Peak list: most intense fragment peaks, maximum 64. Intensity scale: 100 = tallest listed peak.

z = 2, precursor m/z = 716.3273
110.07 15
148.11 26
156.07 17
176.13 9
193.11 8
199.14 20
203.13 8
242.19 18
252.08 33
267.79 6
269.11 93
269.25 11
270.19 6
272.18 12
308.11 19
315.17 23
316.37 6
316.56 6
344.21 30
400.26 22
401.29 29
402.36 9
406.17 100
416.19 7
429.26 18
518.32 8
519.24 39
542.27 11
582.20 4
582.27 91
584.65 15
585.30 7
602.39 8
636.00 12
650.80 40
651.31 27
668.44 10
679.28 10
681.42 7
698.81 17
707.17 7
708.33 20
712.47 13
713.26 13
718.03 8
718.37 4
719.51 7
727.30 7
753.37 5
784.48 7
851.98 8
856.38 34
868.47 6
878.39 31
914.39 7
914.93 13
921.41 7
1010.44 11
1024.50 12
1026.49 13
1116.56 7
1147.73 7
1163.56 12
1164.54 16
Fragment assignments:
753.37,y6
856.38,y7
1026.49,y9
1163.56,y10
582.27,y10^2+
650.80,y11^2+
269.11,b2
406.17,b3
519.24,b4
679.28,b6
110.07,Imm-H
Interpretation: MHHIGCQLCFSR [0.98]
Formula: C60H94N20O15S3 | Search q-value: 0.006 | Observed mass: 1430.640 Da | Stretches of unproven order: Q7-R12

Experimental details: Proteolytic enzyme: trypsin. The fragmentation method was CID.